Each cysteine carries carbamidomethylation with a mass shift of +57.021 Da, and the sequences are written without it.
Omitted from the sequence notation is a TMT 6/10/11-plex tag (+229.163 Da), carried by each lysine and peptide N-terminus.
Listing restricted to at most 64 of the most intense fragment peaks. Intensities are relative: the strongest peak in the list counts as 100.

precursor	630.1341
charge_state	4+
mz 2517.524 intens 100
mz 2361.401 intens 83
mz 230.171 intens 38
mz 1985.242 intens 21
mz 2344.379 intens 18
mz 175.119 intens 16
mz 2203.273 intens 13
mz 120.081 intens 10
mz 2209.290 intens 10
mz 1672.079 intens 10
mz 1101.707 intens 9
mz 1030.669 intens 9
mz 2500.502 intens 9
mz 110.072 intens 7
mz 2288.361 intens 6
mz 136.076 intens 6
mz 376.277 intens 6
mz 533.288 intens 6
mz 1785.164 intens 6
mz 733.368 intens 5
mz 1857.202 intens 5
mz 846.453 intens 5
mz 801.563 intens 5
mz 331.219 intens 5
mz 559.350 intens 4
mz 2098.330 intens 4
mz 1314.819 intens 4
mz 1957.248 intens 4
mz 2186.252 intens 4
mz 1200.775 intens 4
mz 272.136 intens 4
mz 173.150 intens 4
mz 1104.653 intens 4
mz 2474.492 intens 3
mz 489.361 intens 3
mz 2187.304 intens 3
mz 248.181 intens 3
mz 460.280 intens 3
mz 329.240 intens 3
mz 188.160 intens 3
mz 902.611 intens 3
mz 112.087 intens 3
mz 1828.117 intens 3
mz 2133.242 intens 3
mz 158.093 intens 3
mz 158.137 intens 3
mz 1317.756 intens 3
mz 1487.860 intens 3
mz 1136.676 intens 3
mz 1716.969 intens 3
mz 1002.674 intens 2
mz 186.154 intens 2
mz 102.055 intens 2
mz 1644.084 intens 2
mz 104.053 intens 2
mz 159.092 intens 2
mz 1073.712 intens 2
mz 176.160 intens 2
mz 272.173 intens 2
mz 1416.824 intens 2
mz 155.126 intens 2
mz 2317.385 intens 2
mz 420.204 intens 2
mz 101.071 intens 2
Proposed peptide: TLKTQAVNKLAEIMNR, 99%
PTMs: only the fixed ones; Bonds covered: 12 of 15; Stretches of unproven order: L2-K3, A11-E12, M14-N15
Ions assigned:
mz,ion
175.119,y1
420.204,y3
533.288,y4
733.368,y6
846.453,y7
1317.756,y9
1416.824,y10
1487.860,y11
1716.969,y13
2187.304,y15
331.219,b1
801.563,b3
902.611,b4
1030.669,b5
1101.707,b6
1200.775,b7
1314.819,b8
1672.079,b9
1785.164,b10
1985.242,b12
2098.330,b13
158.093,y1-NH3
272.136,y2-NH3
1002.674,a5
1073.712,a6
1644.084,a9
1957.248,a12
2517.524,precursor
101.071,immonium Q
102.055,immonium E
104.053,immonium M
112.087,immonium R-NH3
230.171,intact tag

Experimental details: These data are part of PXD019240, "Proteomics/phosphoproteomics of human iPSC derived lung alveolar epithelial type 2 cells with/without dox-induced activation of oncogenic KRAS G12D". Organism: Homo sapiens. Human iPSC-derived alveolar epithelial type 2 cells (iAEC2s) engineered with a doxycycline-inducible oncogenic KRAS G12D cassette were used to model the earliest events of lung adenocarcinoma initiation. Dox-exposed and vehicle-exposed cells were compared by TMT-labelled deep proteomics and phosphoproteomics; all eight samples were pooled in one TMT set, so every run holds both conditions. Experimental condition: strain: iPSC line with NKX2-1 GFP and SFTPC tdTomato reporters; material: iPSC-derived alveolar epithelial type 2 cells; genotype: doxycycline-inducible KRAS G12D in AAVS1; extract: whole proteome; tmt mix: doxycycline vs vehicle. Peptides were produced with trypsin as the protease. Spectra were acquired on Q Exactive HF-X. The software merged each recognised isotope cluster into one peak at charge 1.